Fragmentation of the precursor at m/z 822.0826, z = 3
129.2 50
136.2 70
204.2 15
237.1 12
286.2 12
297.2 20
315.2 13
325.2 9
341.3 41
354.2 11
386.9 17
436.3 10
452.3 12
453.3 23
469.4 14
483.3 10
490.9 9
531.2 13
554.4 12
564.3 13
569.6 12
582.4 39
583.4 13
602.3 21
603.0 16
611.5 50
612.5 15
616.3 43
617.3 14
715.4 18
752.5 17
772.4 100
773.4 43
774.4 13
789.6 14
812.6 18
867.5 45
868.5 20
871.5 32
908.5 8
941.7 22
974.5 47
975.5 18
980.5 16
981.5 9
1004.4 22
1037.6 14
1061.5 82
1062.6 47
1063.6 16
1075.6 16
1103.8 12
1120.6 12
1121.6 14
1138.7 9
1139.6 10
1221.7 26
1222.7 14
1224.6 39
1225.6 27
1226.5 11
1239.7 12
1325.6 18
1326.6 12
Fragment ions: nothing assigned
Possible peptides: unknown
Observed mass: 2463.226 Da

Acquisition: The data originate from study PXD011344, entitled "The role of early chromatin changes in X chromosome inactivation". The sample analysed here came from Mus musculus. Sample details: strain: TX1072 female embryonic stem cell line or derived clone; material: embryonic stem cell nuclear extract; extract: anti-FLAG immunoprecipitation, on-bead digest. The proteins underwent trypsin digestion. Spectra were acquired by HCD fragmentation; the instrument was Orbitrap Fusion. Low-resolution MS/MS; allow 0.5 m/z on fragment masses.